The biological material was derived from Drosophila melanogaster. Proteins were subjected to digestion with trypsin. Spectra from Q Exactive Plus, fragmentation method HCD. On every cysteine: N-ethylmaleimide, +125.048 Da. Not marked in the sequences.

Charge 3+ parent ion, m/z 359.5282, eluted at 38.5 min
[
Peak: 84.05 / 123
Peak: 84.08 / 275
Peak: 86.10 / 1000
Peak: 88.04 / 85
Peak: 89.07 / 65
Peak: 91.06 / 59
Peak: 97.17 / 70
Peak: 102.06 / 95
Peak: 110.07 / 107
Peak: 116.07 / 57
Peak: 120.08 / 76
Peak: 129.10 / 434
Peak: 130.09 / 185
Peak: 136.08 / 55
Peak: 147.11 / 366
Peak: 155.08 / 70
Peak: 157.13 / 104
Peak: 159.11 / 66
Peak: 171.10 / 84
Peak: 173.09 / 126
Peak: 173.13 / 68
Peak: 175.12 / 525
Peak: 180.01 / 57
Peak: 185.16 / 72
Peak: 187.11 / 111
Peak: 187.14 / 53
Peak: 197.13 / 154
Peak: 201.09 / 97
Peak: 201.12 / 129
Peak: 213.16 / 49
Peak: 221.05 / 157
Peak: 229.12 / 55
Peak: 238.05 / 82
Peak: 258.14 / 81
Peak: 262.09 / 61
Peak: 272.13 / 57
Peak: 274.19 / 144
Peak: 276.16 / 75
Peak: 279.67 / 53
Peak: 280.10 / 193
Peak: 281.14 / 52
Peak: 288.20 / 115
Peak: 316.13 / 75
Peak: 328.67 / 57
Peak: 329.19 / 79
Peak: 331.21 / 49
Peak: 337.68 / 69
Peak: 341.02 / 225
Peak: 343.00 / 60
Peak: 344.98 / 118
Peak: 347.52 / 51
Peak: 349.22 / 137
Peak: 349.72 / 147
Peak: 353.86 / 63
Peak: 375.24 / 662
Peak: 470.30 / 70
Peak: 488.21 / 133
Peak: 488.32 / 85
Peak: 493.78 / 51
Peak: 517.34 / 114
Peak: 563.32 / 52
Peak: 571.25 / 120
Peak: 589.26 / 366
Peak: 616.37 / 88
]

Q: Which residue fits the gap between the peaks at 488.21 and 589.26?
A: For a gap of 101.05, the match is threonine (T), with residue mass 101.05.

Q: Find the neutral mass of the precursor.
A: In daltons, 1075.563, from (m/z − 1.00728) × 3.

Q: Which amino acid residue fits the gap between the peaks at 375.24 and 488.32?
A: A difference of 113.08 is observed; it matches leucine or isoleucine (L/I), residue mass 113.08.

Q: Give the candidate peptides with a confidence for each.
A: SREDTLTVR
How sure: 99%

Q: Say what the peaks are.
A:
175.12: y1 +R
274.19: y2 +V
375.24: y3 +T
488.32: y4 +L
488.21: b4
589.26: b5 +T
571.25: b5-H2O
84.05: imm(E-H2O)
86.10: imm(L/I)
88.04: imm(D)
102.06: imm(E)